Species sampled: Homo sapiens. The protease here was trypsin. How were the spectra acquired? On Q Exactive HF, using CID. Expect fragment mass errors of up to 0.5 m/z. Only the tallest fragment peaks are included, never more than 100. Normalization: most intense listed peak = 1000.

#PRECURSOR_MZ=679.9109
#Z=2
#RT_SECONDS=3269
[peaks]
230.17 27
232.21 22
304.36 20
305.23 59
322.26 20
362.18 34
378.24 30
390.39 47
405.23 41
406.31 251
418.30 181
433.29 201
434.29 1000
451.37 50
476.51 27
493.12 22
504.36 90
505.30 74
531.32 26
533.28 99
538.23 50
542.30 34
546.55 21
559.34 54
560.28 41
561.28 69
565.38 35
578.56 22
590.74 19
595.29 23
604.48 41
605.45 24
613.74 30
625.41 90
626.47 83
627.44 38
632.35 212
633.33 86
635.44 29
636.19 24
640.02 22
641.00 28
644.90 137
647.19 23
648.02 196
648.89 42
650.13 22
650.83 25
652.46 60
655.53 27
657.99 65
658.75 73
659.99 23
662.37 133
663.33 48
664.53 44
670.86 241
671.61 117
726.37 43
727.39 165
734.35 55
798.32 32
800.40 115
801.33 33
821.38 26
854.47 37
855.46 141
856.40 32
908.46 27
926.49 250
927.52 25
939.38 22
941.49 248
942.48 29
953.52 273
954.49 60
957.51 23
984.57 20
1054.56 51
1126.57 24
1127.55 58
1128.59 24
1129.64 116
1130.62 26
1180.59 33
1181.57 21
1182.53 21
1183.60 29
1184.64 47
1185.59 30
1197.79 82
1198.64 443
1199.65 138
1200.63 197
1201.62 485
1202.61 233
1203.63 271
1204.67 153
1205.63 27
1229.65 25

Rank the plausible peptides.
(tmtpro)-LSQTSSK(tmtpro)
Reliability: fairly confident

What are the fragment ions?
390.39 [a1] | 418.30 [b1] | 433.29 [y1-H2O] | 434.29 [y1-NH3] | 451.37 [y1] | 538.23 [y2] | 625.41 [y3] | 670.86 [precursor-H2O^2] | 726.37 [y4] | 734.35 [b4] | 821.38 [b5] | 854.47 [y5] | 908.46 [b6] | 941.49 [y6] | 942.48 [y6 M+1]

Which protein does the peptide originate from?
Transforming acidic coiled-coil-containing protein 1 (TACC1, O75410), residues 377 to 383 (other genes whose proteins hold it: 1).

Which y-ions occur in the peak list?
y1, y2, y3, y4, y5 and y6.

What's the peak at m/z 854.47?
m/z 854.47 is identified as y5, representing the last 5 residues (QTSSK), charge 1+.

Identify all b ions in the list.
b1, b4, b5 and b6.